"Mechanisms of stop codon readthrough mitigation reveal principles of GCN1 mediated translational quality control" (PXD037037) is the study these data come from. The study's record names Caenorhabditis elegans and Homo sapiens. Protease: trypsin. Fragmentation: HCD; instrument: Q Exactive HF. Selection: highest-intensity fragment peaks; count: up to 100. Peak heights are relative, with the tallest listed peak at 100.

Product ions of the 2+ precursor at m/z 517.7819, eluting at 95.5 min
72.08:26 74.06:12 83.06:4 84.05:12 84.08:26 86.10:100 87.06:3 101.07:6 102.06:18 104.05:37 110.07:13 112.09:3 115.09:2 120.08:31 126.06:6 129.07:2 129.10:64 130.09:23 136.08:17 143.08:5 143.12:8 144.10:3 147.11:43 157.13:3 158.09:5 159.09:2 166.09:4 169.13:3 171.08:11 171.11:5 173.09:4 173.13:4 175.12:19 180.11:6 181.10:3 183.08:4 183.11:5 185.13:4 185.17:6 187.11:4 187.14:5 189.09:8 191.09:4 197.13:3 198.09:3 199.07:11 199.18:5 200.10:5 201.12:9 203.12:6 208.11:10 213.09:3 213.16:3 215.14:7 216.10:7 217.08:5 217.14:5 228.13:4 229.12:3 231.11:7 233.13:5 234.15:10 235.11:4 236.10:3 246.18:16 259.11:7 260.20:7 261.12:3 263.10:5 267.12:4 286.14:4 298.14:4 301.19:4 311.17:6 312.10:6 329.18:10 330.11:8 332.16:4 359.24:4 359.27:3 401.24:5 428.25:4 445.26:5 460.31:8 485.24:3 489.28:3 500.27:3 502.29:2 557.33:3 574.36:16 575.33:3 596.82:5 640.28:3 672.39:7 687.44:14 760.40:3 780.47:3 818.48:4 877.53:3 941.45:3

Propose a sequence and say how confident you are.
ESMLNTLVK
Probability correct: 0.99

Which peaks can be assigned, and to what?
m/z 86.10: immonium L/I
m/z 129.10: y1-H2O+
m/z 147.11: y1+
m/z 104.05: immonium M
m/z 84.08: immonium K-NH3
m/z 72.08: immonium V
m/z 130.09: y1-NH3+
m/z 102.06: a1+
m/z 574.36: y5+
m/z 246.18: y2+
m/z 687.44: y6+
m/z 84.05: immonium E-H2O
m/z 74.06: immonium T
m/z 199.07: b2-H2O+
m/z 329.18: internal LNT
m/z 330.11: b3-H2O+
m/z 189.09: a2+
m/z 460.31: y4+
m/z 311.17: internal LNT-H2O
m/z 217.08: b2+
m/z 332.16: internal SML
m/z 818.48: y7+
m/z 428.25: internal NTLV
m/z 557.33: y5-NH3+
m/z 87.06: immonium N
m/z 359.27: y3+

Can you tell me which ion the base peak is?
Ion: immonium L/I. m/z: 86.10. Corresponds to the immonium ion of leucine or isoleucine.

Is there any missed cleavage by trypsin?
None present.

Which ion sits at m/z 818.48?
The ion y7+ gives the peak at m/z 818.48; it corresponds to the last 7 residues (MLNTLVK), charge 1+.

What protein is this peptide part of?
ATP synthase subunit a (atp-6, P24888, Caenorhabditis elegans), residues 24 to 32 (not unique: other genes encoding it, 1).